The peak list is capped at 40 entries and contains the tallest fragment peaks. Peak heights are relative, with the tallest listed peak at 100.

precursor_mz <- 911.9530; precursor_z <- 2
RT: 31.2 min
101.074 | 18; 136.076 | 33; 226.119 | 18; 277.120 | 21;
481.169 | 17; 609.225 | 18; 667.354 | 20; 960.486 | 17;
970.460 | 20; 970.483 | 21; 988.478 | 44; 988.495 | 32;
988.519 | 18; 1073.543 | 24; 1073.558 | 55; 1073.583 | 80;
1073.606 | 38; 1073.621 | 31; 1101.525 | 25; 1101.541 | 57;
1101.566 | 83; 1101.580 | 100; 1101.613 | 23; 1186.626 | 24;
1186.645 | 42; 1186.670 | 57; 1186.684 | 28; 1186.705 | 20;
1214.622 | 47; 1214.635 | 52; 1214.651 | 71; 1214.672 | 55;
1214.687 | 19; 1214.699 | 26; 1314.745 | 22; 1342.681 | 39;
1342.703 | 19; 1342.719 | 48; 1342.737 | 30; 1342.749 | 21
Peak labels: y5 (481.169), y6 +Q (609.225), b6 (667.354), b9 +FSS (988.478), b10 +I (1101.566), b11 +I (1214.651), b12 +Q (1342.719), b9-H2O (970.483), a9 (960.486)
Likeliest peptide: GPQLRDFSSIIQTCSGN
Conf.: 0.90
Lower-ranked matches: none
Elemental formula: C76H123N23O27S | Precursor mass error: +12.9 ppm | Backbone bonds with an ion: 5 of 16 | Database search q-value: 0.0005 | From protein: Syntaxin-12 (STX12, Q86Y82) | Location: 16-32 | Neutral mass: 1821.891 Da | Order not fixed by the main ion series: G1-D6, F7-S9, T13-N17

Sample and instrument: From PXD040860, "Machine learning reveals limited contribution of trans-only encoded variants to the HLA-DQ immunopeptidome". The origin of the sample is Homo sapiens. Sample details: run type: fraction series; strain: IHW09090; material: HLA-homozygous B lymphoblastoid cells; medium: RPMI with 15% fetal bovine serum and sodium pyruvate; extract: HLA-DQ-bound peptides (SPVL3 antibody affinity eluate); fraction: RP-HPLC fraction 24. There was no protease digestion in this experiment. MS instrument: TripleTOF 5600.